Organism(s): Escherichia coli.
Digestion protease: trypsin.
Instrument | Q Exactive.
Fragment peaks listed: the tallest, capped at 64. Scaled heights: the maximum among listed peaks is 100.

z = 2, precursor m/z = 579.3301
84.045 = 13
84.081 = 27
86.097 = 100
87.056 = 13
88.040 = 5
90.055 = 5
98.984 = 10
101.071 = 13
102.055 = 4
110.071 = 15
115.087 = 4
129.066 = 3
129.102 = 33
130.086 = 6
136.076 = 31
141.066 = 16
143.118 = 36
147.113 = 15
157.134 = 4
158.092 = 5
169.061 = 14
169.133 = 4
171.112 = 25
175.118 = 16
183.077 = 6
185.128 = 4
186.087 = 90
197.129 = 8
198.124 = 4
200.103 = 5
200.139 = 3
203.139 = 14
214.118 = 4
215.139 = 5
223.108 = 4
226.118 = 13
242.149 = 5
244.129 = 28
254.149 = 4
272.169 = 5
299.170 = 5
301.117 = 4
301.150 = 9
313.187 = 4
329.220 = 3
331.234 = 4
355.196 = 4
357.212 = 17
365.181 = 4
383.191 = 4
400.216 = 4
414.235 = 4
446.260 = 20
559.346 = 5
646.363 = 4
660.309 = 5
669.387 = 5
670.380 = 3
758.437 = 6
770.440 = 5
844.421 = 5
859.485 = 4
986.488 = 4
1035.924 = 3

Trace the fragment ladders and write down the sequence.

The precursor ion (m/z 579.3301, charge 2+) has a neutral mass of 1156.646 Da.

y series, read from the C-terminus, beginning at water plus a proton (19.018):
y1 90.055: +71.037 = A
y2 203.139: +113.084 = L/I
y3 331.234: +128.095 = K
y4 446.260: +115.026 = perhaps D
y5 559.346: +113.086 = L/I
y7 758.437: +199.091 = possibly A + Q
y8 859.485: +101.048 = T
What remains between the final y ion and the whole peptide (MH+)? 298.17 = a stretch of undetermined residues

b series, reading in from the N-terminus, initial value a proton (1.007):
b2 186.087: +185.080 = possibly A + N, or G + Q
b3 299.170: +113.083 = L/I
b4 400.216: +101.046 = T

Reading, N- to C-terminus: (185.080 Da)LT(199.091 Da)L(115.026 Da)KLA (unresolved stretches are given as masses). L = Leu or Ile.

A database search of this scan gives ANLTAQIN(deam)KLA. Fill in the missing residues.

The gap of 185.080 is AN, calculated 185.080.
The gap of 199.091 is AQ, calculated 199.096.
The gap of 115.026 is N(deam), calculated 115.027.
Calculated mass 1156.645 Da; observed 1156.646 Da.

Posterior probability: 99%
Annotation: imm(Q-NH3) at 84.05 | imm(K-NH3) at 84.08 | imm(L/I) at 86.10 | imm(N) at 87.06 | y1 at 90.06 | imm(Q) at 101.07 | a2 at 158.09 | b2-NH3 at 169.06 | y2-H2O at 185.13 | b2 at 186.09 | y2 at 203.14 | b3 at 299.17 | TAQ internal at 301.15 | AQI internal at 313.19 | y3 at 331.23 | IN(deam)K internal at 357.21 | b4-NH3 at 383.19 | b4 at 400.22 | LTAQ internal at 414.24 | y4 at 446.26 | y5 at 559.35 | y6-NH3 at 670.38 | y7 at 758.44 | y8 at 859.49